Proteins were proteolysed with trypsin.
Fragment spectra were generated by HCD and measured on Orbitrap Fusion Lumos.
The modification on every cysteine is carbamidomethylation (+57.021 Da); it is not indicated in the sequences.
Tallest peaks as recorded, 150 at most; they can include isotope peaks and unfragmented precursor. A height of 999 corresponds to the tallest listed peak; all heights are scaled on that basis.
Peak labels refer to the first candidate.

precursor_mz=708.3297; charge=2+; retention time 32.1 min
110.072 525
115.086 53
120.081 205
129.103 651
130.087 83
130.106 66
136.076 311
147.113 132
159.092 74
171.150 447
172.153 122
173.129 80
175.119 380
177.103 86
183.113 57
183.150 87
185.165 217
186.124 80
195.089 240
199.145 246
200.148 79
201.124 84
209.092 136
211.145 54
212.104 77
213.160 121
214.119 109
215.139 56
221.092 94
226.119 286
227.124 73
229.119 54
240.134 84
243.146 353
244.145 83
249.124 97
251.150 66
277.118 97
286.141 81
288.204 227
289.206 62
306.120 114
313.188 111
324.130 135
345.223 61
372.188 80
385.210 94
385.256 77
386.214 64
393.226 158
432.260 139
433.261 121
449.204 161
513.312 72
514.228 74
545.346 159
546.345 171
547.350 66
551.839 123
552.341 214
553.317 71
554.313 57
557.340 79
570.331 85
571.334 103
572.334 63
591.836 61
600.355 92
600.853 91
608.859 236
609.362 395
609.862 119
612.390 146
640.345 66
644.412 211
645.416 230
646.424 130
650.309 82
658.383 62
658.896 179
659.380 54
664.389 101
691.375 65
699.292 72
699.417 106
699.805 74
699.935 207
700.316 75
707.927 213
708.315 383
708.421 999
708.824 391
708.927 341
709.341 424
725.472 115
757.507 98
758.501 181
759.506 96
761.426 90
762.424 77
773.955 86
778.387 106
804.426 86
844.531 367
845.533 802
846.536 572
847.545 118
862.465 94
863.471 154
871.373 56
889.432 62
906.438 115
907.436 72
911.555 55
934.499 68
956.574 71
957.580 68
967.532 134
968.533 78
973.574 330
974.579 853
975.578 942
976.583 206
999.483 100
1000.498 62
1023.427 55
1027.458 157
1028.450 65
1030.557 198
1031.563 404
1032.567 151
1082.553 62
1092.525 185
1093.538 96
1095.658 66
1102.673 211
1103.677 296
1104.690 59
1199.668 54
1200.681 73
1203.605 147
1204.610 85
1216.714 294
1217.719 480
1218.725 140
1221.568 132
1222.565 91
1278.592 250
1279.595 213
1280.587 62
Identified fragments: 175.119 y1, 393.226 y3, 778.387 y7, 906.438 y8, 1092.525 y9, 1221.568 y10, 1278.592 y11, 195.089 b2, 324.130 b3, 1023.427 b9, 306.120 b3-H2O, 110.072 imm. H, 120.081 imm. F, 159.092 imm. W, 907.436 y8+i, 1222.565 y10+i, 1279.595 y11+i
Assignment: HGEWQQAADAFR
Estimated confidence: 90%
PTMs: none | Monoisotopic mass: 1414.6378 Da | Measured neutral mass: 1414.645 Da | Residues the ladder does not order: Q6-D9, A10-F11
Likely interfering peptide: VVNKESLVISGLR, charge 2, m/z 707.43; its peaks: 199.145 b2, 288.204 y2, 313.188 b3, 345.223 y3, 432.260 y4, 644.412 y6, 844.531 y8, 973.574 y9